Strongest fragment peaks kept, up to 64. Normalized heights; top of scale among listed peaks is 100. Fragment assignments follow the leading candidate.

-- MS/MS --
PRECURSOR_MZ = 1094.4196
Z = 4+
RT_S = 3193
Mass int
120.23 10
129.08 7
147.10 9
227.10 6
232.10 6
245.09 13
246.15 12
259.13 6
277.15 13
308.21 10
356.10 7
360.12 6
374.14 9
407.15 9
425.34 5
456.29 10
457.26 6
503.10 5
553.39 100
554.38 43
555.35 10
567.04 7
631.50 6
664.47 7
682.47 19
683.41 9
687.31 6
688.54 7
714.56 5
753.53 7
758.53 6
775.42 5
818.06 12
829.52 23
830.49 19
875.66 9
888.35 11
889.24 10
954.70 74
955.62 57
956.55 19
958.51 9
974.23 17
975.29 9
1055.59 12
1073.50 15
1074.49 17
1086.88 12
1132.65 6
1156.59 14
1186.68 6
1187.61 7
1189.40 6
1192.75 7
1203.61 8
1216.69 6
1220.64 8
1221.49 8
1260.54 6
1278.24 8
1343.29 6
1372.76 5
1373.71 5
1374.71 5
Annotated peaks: {"y1 +K": 147.10, "y2 +V": 246.15, "y4 +PI": 456.29, "y5 +P": 553.39, "y6 +E": 682.47, "y7 +F": 829.52, "y8 +E": 958.51, "y9 +D": 1073.50, "b8": 888.35, "b14^2": 818.06, "b15^2 +D": 875.66, "b21^2": 1220.64, "y1-18": 129.08, "y6-18": 664.47, "y5^2 or b5-18^2": 277.15, "Imm-F": 120.23, "y5 iso1": 554.38, "y6 iso1": 683.41}
Leading candidate: NAKKEDSDEDEDEEDEDDSDEDEDDEEEDEFEPPIVK isolated at M+1
Reliability: 0.75
Next best: N[+0.9840]AKKEDSDEDEDEEDEDDSDEDEDDEEEDEFEPPIVK (0.10); something else (0.15)
Source protein: Nucleolin (Ncl, P09405) | Residues: 139-175

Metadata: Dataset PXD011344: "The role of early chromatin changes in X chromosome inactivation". This one is from Mus musculus. The sample: strain: TX1072 female embryonic stem cell line or derived clone; material: embryonic stem cell nuclear extract; extract: anti-FLAG immunoprecipitation, on-bead digest. Proteins were subjected to digestion with trypsin. Precursors were fragmented using HCD; instrument: Orbitrap Fusion. Fragment masses are of low resolution, good to about 0.5 m/z.